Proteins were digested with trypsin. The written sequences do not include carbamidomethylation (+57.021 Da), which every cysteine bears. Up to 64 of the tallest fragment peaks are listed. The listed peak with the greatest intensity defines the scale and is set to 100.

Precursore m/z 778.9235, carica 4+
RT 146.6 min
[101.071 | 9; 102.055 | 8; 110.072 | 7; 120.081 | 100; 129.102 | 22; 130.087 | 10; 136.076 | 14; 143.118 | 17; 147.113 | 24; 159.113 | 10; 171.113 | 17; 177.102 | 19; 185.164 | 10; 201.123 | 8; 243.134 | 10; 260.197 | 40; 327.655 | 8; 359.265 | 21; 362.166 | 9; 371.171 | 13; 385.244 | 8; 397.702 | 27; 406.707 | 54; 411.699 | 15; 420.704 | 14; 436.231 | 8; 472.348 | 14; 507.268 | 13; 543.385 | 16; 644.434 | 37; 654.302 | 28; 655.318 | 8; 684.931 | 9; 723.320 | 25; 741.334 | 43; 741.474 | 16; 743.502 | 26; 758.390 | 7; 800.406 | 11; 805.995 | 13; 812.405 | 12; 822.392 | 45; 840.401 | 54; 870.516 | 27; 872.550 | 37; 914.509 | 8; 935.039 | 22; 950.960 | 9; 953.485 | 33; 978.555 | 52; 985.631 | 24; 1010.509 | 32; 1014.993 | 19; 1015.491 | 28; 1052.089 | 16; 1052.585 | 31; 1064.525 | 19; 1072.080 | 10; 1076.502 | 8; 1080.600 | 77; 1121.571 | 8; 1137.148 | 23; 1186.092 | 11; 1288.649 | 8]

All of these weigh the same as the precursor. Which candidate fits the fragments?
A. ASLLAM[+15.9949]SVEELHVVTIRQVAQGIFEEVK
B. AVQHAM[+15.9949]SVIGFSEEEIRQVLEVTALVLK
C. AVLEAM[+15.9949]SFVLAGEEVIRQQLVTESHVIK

Which one? B, AVQHAM[+15.9949]SVIGFSEEEIRQVLEVTALVLK. In terms of matched b and y ions, the counts are 2 for A, 32 for B and 4 for C.

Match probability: 0.99
Labelled peaks: 101.071 is imm(Q); 102.055 is imm(E); 110.072 is imm(H); 120.081 is imm(F); 129.102 is y1-H2O; 130.087 is y1-NH3; 143.118 is a2; 147.113 is y1; 171.113 is b2; 201.123 is internal-VT; 243.134 is internal-EI; 260.197 is y2; 327.655 is b6++; 359.265 is y3; 362.166 is b7-H2O++; 371.171 is b7++; 385.244 is internal-VTAL; 411.699 is b8-H2O++; 420.704 is b8++; 436.231 is b4; 472.348 is y4; 507.268 is b5; 543.385 is y5; 644.434 is y6; 654.302 is b6; 684.931 is y12++; 723.320 is b7-H2O; 741.334 is b7; 741.474 is y13++; 743.502 is y7; 805.995 is y14++; 812.405 is a8; 822.392 is b8-H2O; 840.401 is b8; 870.516 is y15++; 872.550 is y8; 935.039 is y16++; 950.960 is b17++; 953.485 is b9; 978.555 is y17++; 985.631 is y9; 1010.509 is b10; 1014.993 is b18++; 1015.491 is b18++ isotope; 1052.089 is y18++; 1052.585 is y18++ isotope; 1064.525 is b19++; 1072.080 is y19-NH3++; 1080.600 is y19++; 1137.148 is y20++